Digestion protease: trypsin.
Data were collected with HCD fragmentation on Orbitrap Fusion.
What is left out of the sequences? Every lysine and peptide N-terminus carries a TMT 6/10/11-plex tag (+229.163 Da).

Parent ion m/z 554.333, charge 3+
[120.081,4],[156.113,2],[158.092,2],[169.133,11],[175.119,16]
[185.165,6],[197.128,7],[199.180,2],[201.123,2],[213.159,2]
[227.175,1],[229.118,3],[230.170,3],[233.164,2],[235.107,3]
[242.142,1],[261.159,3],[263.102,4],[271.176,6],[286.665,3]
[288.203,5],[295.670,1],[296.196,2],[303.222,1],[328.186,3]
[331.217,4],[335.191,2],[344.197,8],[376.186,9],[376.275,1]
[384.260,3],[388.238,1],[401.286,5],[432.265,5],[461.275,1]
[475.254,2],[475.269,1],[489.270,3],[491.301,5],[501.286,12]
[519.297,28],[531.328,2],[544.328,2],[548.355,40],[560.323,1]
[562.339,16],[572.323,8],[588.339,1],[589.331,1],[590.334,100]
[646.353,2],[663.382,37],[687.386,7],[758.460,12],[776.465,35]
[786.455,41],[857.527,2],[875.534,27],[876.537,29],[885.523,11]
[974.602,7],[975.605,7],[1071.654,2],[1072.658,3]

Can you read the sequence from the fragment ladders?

The 3+ precursor ion, m/z 554.333, has neutral mass 1659.977 Da.

y ions: C-terminus first, starting mass water plus a proton (19.018):
y1 175.119: +156.101 = R
y2 288.203: +113.084 = L/I
y3 401.286: +113.083 = L/I
y4 548.355: +147.069 = F
y5 663.382: +115.027 = D
y6 776.465: +113.083 = L/I
y7 875.534: +99.069 = V
y8 974.602: +99.068 = V
y9 1071.654: +97.052 = P
Step from the final y ion to the whole peptide (MH+): 589.33 = a gap of unknown composition

We read the b series from the N-terminus, starting from a proton (1.007):
b1 331.217: +330.210 = T with the terminal +229.16
b2 432.265: +101.048 = T
b3 519.297: +87.032 = S
b4 590.334: +71.037 = A
b5 687.386: +97.052 = P
b6 786.455: +99.069 = V
b7 885.523: +99.068 = V

Record: peptide TTSAPVVIDFLIR, matched; mass 1659.976 Da, calculated. The ladders do not distinguish L from I.

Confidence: almost certain, 99%
Matched peaks: imm F (120.081), y1-NH3 (158.092), int. PV-CO (169.133), y1 (175.119), int. VI-CO (185.165), int. PV (197.128), int. LI-CO (199.180), int. ID-CO (201.123), int. VI (213.159), int. LI (227.175), int. ID (229.118), cleaved tag (230.170), int. FL-CO (233.164), int. DF-CO (235.107), int. FL (261.159), int. DF (263.102), y2-NH3 (271.176), y2 (288.203), int. PVV (296.196), a1 (303.222), int. VID (328.186), b1 (331.217), int. IDF (376.186), y3-NH3 (384.260), y3 (401.286), b2 (432.265), int. VIDF (475.254), int. IDFL (489.270), a3 (491.301), b3-H2O (501.286), b3 (519.297), y4-NH3 (531.328), y4 (548.355), a4 (562.339), b4-H2O (572.323), b4 (590.334), y5-NH3 (646.353), y5 (663.382), b5 (687.386), y6-H2O (758.460), y6 (776.465), b6 (786.455), y7-H2O (857.527), y7 (875.534), y7 iso1 (876.537), b7 (885.523), y8 (974.602), y8 iso1 (975.605), y9 (1071.654)